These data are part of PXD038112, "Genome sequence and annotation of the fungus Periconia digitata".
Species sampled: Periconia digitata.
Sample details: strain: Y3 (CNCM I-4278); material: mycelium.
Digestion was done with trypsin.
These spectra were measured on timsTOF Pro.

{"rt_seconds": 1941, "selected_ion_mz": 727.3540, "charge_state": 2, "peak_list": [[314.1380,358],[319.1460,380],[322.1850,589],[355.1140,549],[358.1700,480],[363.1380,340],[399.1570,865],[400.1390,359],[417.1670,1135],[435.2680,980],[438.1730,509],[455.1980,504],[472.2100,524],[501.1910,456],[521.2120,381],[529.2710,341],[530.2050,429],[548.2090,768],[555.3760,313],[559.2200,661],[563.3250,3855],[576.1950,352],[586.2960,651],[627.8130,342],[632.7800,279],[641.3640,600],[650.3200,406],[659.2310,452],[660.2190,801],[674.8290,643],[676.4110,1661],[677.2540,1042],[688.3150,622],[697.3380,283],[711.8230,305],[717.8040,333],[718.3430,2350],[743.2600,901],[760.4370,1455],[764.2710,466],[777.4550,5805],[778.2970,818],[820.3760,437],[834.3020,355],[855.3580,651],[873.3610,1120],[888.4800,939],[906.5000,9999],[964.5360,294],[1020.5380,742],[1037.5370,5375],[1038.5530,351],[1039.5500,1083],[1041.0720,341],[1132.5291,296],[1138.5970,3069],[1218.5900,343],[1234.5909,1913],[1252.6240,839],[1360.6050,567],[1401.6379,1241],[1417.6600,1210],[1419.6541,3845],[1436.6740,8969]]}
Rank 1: SNNTMETLQLFR
Chance of being right: 0.99
PTMs: none
Monoisotopic mass: 1452.7031 Da
Precursor mass error: -6.6 ppm
Intensity explained: 49%
Bond coverage: 8 of 11
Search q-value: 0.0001
Neutral mass: 1452.693 Da
Specificity: one end was not made by the enzyme
Stretches of unproven order: S1-N2, N3-T4, F11-R12
Labelled peaks: 906.5000 [y7]; 777.4550 [y6]; 1037.5370 [y8]; 563.3250 [y4]; 718.3430 [precursor-H2O++]; 676.4110 [y5]; 417.1670 [b4]; 677.2540 [b6]; 435.2680 [y3]; 888.4800 [y7-H2O]; 399.1570 [b4-H2O]; 1252.6240 [y10]; 778.2970 [b7]; 660.2190 [b6-NH3]; 548.2090 [b5]; 674.8290 [y11-H2O++]; 322.1850 [y2]; 400.1390 [b4-NH3]; 1132.5291 [b10]